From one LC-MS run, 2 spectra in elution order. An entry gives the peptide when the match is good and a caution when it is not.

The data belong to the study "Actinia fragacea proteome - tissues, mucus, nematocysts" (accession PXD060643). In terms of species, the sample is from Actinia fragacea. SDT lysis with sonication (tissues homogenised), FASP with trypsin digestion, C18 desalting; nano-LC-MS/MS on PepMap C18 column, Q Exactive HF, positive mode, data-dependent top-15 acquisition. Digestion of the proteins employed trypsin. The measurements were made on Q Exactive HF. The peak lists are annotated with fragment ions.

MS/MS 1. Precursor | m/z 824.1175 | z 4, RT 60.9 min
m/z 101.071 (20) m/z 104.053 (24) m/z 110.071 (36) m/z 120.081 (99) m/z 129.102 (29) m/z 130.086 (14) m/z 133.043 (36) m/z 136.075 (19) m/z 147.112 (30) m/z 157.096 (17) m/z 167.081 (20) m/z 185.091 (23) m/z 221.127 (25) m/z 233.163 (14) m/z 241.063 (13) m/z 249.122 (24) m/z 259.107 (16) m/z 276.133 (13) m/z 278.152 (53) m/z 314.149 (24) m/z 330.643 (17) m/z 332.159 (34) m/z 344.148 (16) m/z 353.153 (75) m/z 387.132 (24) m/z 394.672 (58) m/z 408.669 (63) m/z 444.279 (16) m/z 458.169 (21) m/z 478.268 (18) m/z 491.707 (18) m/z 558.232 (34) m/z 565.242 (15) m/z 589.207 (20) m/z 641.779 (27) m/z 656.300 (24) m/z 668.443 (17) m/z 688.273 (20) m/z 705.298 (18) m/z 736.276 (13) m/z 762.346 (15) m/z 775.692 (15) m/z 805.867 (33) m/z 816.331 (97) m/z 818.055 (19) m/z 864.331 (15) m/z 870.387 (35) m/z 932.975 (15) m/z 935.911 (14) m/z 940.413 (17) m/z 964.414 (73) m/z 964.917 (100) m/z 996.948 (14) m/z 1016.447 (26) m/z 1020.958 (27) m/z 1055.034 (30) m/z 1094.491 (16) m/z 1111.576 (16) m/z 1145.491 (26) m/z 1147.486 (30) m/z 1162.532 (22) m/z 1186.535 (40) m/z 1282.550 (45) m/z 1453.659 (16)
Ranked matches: unassigned
Precursor neutral mass: 3292.441 Da

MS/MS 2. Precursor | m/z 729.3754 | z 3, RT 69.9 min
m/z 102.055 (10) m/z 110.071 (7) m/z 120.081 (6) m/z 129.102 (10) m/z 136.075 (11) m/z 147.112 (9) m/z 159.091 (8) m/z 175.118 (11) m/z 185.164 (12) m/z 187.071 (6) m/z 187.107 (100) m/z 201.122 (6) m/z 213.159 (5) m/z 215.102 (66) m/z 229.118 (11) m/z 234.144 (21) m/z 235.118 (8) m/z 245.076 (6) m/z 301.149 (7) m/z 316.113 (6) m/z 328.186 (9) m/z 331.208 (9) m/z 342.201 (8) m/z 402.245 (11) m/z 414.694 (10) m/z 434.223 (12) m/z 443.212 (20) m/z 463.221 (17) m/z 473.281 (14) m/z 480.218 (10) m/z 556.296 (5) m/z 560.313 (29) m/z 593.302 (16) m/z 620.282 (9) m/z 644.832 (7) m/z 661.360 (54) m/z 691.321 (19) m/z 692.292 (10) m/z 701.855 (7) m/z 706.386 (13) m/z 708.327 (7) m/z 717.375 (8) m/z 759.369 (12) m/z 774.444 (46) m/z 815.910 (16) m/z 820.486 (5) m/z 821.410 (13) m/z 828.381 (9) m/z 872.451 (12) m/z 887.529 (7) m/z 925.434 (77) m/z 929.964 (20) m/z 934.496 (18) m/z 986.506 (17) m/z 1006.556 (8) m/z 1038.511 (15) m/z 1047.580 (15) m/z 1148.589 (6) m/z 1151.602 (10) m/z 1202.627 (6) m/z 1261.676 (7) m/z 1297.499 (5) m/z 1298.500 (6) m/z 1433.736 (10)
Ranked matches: unidentified
Precursor neutral mass: 2185.104 Da
A peptide near this m/z would explain some peaks: NSVGSDC(cam)YVADEIITSAAGVR, charge 3, m/z 728.68; its peaks: 175.118 -> y1, 301.149 -> b3, 331.208 -> y3, 402.245 -> y4, 473.281 -> y5, 560.313 -> y6, 661.360 -> y7, 774.444 -> y8, 887.529 -> y9, 1297.499 -> b12